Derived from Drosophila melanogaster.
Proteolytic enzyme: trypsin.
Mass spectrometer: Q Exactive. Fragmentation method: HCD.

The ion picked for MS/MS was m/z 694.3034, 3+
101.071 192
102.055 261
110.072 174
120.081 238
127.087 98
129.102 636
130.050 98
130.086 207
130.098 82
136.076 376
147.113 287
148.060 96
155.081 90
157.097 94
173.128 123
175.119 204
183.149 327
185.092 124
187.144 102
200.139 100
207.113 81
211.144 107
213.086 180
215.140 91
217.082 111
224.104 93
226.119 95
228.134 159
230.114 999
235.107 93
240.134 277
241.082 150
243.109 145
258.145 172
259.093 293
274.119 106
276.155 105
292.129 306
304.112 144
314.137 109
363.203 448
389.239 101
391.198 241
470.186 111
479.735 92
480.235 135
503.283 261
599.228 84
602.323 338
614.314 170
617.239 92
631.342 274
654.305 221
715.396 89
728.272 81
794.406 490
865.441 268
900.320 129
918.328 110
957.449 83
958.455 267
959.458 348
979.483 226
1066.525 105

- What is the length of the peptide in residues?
  18 residues in total.

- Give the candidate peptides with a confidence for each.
  - EKDDEEDGPSNAYQNLEK [0.99]

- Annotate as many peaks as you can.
  y1: 147.113
y2: 276.155
y3: 389.239
y4: 503.283
y5: 631.342
y6: 794.406
y7: 865.441
y8: 979.483
y9: 1066.525
b2: 258.145
b5: 617.239
b8: 918.328
y1-H2O: 129.102
y1-NH3: 130.086
y5-NH3: 614.314
b2-H2O: 240.134
b4-H2O: 470.186
b5-H2O: 599.228
b6-H2O: 728.272
b8-H2O: 900.320
a1: 102.055
imm(Q): 101.071
imm(Y): 136.076

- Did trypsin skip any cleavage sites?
  Yes: after K2 (1 in all).

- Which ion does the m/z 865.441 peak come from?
  You are looking at y7 at m/z 865.441, which corresponds to the last 7 residues (AYQNLEK), charge 1+.